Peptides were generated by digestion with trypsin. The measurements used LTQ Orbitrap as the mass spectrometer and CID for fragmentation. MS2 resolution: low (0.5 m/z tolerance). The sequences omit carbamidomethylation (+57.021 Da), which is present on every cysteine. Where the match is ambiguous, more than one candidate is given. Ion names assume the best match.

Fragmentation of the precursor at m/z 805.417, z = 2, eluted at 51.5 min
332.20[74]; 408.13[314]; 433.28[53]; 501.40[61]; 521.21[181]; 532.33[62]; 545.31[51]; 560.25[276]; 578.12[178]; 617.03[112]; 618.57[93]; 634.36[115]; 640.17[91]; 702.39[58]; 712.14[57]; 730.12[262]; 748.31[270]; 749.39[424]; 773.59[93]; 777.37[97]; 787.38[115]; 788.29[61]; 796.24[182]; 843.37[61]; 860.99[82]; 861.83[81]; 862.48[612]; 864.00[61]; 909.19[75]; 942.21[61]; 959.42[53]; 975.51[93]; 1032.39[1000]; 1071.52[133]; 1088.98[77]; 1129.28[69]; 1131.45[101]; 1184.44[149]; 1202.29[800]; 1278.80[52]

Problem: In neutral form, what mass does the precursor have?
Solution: From (m/z − 1.00728) × 2 we get 1608.819 Da.

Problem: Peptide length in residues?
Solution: It has 14 residues.

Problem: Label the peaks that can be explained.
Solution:
408.13: y3 +NM[Oxidation]K
521.21: y4 +L
634.36: y5 +L
749.39: y6 +D
862.48: y7 +I
975.51: y8 +I
1032.39: y9 +G
1131.45: y10 +V
1278.80: y11 +F
640.17: y11 2+
332.20: b3 +ESD
578.12: b5 +FV
748.31: b7 +GI
1202.29: b11
560.25: b5-H2O
617.03: b6-H2O
730.12: b7-H2O
843.37: b8-H2O
959.42: b9-NH3
1071.52: b10-H2O
1184.44: b11-H2O
796.24: prec-H2O 2+

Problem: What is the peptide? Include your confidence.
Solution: ESDFVGIIDLLNM[Oxidation]K (99%)

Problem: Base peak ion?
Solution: The ion observed at m/z 1032.39 is y9. It represents the last 9 residues (GIIDLLNMK), charge 1+.